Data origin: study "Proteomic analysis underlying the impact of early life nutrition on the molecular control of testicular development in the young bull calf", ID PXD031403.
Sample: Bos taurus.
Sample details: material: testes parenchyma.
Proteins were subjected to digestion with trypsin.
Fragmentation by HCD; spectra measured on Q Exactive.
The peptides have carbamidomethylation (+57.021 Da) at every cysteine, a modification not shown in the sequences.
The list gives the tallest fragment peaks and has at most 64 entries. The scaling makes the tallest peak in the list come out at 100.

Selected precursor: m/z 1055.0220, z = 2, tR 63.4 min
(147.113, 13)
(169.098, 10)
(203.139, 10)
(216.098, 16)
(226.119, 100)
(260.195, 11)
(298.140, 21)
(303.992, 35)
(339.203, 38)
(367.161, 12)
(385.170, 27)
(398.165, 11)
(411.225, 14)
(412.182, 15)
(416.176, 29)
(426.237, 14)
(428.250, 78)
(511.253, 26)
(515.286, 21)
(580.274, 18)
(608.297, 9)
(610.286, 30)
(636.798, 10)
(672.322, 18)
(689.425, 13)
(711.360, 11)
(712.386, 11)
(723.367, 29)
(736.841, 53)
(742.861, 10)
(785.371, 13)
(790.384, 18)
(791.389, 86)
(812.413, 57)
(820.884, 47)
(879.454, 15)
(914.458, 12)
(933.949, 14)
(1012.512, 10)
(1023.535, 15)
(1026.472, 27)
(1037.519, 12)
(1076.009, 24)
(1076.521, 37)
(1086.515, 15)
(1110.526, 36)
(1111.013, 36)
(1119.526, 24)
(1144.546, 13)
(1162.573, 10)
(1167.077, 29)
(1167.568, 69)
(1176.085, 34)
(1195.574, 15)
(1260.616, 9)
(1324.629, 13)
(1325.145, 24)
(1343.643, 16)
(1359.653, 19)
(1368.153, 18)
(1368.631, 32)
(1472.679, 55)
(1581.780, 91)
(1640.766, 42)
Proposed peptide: IVDRIDSDGDGFVTTEELK - very likely
Calculated mass: 2108.0273 Da
Backbone bonds with an ion: 5 of 18
Protein's organism: Bos taurus
Observed mass: 2108.029 Da
Order not fixed by the main ion series: I1-D6, S7-D8, G9-D10, G11-E17
Annotated peaks: b14-H2O at 1472.68, b14-H2O^2+ at 736.84, y11 at 1195.57, b10 at 1086.52, y9 at 1023.54, y1 at 147.11, b8 at 914.46, b6 at 712.39, y2 at 260.20, b12-H2O^2+ at 636.80